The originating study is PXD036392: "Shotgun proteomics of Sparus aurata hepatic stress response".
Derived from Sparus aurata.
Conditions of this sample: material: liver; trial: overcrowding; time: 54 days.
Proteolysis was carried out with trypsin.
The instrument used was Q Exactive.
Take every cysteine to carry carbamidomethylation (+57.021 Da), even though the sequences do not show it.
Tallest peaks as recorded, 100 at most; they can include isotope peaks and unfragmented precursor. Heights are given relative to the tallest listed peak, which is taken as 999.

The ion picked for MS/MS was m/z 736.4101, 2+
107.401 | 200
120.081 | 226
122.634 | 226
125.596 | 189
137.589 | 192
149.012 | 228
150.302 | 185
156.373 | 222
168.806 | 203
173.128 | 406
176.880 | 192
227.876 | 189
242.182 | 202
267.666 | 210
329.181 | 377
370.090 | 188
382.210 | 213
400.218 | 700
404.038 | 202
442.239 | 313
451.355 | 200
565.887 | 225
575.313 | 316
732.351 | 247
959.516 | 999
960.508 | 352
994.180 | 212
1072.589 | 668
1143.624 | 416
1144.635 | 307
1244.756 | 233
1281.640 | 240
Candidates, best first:
#1 SLQALGDVISAELR, 90%
Modified residues: none
Formula: C63H110N18O22
Calculated mass: 1470.8042 Da
Precursor error: +1.0 ppm
Matched intensity: 46%
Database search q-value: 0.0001
Protein's organism: Sparus aurata
Neutral mass: 1470.806 Da
Interpreted peaks: 959.516 [y9]; 400.218 [b4]; 1072.589 [y10]; 1143.624 [y11]; 173.128 [a2]; 329.181 [b3]; 575.313 [y5]; 1144.635 [y11 M+1]; 382.210 [b4-H2O]